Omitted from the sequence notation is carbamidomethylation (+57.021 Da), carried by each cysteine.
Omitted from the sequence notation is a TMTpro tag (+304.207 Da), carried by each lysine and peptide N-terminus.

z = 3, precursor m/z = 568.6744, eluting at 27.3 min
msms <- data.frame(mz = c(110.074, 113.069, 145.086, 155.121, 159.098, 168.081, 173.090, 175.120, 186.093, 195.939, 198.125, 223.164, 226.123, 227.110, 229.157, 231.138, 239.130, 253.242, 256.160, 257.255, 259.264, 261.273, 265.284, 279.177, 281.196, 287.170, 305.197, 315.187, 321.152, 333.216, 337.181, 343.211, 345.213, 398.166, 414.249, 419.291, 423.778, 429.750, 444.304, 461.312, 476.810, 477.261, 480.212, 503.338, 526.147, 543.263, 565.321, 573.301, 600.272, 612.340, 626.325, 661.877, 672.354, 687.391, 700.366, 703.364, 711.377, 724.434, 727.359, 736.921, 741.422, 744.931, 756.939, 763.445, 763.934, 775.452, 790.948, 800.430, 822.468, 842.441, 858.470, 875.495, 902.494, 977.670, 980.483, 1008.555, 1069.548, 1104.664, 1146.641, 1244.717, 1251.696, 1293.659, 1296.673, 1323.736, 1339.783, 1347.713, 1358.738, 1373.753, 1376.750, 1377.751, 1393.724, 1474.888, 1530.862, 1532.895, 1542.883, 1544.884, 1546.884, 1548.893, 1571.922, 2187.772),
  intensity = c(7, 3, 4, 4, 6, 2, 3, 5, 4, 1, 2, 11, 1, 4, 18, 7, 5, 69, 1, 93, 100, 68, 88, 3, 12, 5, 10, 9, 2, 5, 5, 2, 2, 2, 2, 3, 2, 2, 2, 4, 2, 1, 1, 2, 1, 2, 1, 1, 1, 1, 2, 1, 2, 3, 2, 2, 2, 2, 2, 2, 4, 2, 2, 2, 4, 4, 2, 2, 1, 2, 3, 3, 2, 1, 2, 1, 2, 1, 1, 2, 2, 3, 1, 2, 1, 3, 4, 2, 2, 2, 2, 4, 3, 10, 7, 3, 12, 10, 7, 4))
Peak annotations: y1 (175.120), y3 (343.211), y4 (414.249), y5++ (423.778), b1 (461.312), y8-NH3++ (565.321), b9-NH3++ (756.939), b5 (858.470), y8 (1146.641)
Putative IDs: {"RPQGDKAPAR": 0.90}
Mods: only the fixed ones
Monoisotopic mass: 1703.0088 Da
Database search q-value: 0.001
Measured neutral mass: 1703.001 Da
Order not fixed by the main ion series: Q3-D5, P8-A9

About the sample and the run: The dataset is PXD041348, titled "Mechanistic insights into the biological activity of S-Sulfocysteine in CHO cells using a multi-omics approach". This one is from Cricetulus griseus. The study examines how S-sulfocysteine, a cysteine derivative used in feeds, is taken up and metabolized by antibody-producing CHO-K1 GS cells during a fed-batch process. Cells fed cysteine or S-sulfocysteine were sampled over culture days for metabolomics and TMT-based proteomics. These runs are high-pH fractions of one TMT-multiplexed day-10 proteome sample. Sample details: run type: fraction series; strain: CHO-K1 GS; material: cells; extract: tryptic peptides, high pH reversed-phase fraction; fraction: fraction 3. The digesting enzyme was trypsin. Mass spectrometer: timsTOF Pro.